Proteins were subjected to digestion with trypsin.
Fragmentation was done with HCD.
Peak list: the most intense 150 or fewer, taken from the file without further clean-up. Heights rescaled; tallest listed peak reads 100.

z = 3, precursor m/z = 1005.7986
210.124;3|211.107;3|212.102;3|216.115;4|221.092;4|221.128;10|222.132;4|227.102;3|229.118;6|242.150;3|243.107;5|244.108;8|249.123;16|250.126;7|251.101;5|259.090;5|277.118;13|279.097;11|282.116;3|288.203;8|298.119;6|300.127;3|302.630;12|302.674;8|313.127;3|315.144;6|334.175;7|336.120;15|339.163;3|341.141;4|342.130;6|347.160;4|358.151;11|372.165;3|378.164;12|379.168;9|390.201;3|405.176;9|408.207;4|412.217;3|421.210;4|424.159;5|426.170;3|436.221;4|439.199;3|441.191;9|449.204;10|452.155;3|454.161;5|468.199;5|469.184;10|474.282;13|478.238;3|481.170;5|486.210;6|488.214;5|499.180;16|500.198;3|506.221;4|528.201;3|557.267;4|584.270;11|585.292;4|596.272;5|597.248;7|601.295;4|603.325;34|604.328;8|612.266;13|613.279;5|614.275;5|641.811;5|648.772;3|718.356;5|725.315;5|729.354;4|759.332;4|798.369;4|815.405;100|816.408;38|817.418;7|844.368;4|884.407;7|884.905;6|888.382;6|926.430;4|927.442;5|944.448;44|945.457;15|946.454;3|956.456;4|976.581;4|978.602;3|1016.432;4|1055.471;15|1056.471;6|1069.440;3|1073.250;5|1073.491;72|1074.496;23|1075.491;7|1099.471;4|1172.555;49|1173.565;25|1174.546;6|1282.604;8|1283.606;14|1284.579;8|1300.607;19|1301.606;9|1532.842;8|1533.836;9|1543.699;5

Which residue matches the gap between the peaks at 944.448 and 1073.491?
The gap is 129.043, which matches glutamate (E), residue mass 129.043.

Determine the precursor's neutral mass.
The expression (m/z − 1.00728) × 3 evaluates to 3014.374 Da.

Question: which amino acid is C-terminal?
Arginine, symbol R.

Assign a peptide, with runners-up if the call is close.
YDYGIFEQTIQNGWQVEEPDEWLR
Posterior probability: 98%

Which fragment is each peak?
y6 at 815.405 | y8 at 1073.491 | y9 at 1172.555 | y7 at 944.448 | y6 M+1 at 816.408 | y4 at 603.325 | y9 M+1 at 1173.565 | y8 M+1 at 1074.496 | y10 at 1300.607 | int FE-CO at 249.123 | b4 at 499.180 | y7 M+1 at 945.457 | int DYG at 336.120 | y8-H2O at 1055.471 | y10-NH3 at 1283.606 | y3 at 474.282 | b5 at 612.266 | int FE at 277.118 | b2 at 279.097 | a5 at 584.270 | int NGW at 358.151 | int DYGI at 449.204 | y10 M+1 at 1301.606 | int FEQ at 405.176 | y2 at 288.203 | y4 M+1 at 604.328 | int GW at 244.108 | y10-H2O at 1282.604 | y8 M+2 at 1075.491 | int YGI at 334.175 | y14-H2O^2+ at 884.407 | y6 M+2 at 817.418 | y8-H2O M+1 at 1056.471 | int EPD at 342.130 | b7 at 888.382 | int VE at 229.118 | int WQ at 315.144 | int QNGW at 486.210 | y14-H2O^2+ M+1 at 884.905 | int EE at 259.090 | a2 at 251.101 | int QN at 243.107 | y5 at 718.356 | b4-H2O at 481.170 | y10-H2O^2+ at 641.811 | y12 at 1543.699 | y6-NH3 at 798.369 | b6 at 759.332 | int YG at 221.092 | y7-H2O at 926.430 | int GW-CO at 216.115 | y6^2+ at 408.207 | b9-H2O at 1099.471 | int FEQT at 506.221 | b8 at 1016.432 | int VE-H2O at 211.107 | int GWQ at 372.165 | int IFE at 390.201 | y7 M+2 at 946.454 | int EP at 227.102 | int IQ at 242.150

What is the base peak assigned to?
It is y6 at m/z 815.405: the last 6 residues (PDEWLR), charge 1+.

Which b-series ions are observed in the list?
b2, b4, b5, b6, b7 and b8.